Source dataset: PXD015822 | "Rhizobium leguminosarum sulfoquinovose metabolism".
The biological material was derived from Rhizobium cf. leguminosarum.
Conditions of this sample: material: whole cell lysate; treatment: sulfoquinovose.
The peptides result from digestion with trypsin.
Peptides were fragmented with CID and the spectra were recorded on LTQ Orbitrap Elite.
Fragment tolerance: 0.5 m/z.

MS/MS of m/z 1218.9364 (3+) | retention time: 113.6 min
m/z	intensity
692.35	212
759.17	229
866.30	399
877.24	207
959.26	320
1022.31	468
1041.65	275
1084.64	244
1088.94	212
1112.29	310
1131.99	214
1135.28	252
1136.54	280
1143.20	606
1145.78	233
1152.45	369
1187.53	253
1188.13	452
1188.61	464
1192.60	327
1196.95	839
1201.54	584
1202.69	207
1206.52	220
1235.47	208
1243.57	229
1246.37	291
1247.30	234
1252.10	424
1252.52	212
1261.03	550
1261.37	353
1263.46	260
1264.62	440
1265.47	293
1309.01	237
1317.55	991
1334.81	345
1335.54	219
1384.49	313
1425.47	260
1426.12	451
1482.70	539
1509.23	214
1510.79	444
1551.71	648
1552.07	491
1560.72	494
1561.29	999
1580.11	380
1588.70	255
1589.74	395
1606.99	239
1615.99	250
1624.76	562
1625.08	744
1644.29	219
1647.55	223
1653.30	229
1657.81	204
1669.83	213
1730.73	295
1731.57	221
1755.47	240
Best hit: RNDPNLSDTNDIYLVATFGTLAGALDTNGVGAGGFK
Estimated probability: 0.90
Runners-up: none found
Explained intensity: 36%
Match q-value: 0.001
Source protein: Uncharacterized protein (ELH90_35440, A0A7M3DJZ0)
Precursor neutral mass: 3653.787 Da
Annotated peaks:
692.35	212	y8
759.17	229	unknown
866.30	399	b15(2+)
877.24	207	y19(2+)
959.26	320	unknown
1022.31	468	y11
1041.65	275	unknown
1084.64	244	unknown
1088.94	212	unknown
1112.29	310	unknown
1131.99	214	unknown
1135.28	252	unknown
1136.54	280	unknown
1143.20	606	unknown
1145.78	233	unknown
1152.45	369	unknown
1187.53	253	unknown
1188.13	452	unknown
1188.61	464	unknown
1192.60	327	unknown
1196.95	839	b22(2+)
1201.54	584	unknown
1202.69	207	unknown
1206.52	220	y13
1235.47	208	unknown
1243.57	229	unknown
1246.37	291	unknown
1247.30	234	unknown
1252.10	424	unknown
1252.52	212	unknown
1261.03	550	b24(2+)
1261.37	353	unknown
1263.46	260	y14
1264.62	440	y26(2+)
1265.47	293	unknown
1309.01	237	unknown
1317.55	991	b25(2+)
1334.81	345	y15
1335.54	219	unknown
1384.49	313	unknown
1425.47	260	b27(2+)
1426.12	451	unknown
1482.70	539	b28(2+)
1509.23	214	unknown
1510.79	444	b29(2+)
1551.71	648	unknown
1552.07	491	unknown
1560.72	494	b30(2+)
1561.29	999	unknown
1580.11	380	unknown
1588.70	255	b31(2+) or y18-NH3
1589.74	395	unknown
1606.99	239	unknown
1615.99	250	unknown
1624.76	562	b32(2+)
1625.08	744	unknown
1644.29	219	unknown
1647.55	223	unknown
1653.30	229	b33(2+)
1657.81	204	unknown
1669.83	213	unknown
1730.73	295	b15
1731.57	221	b15+i
1755.47	240	unknown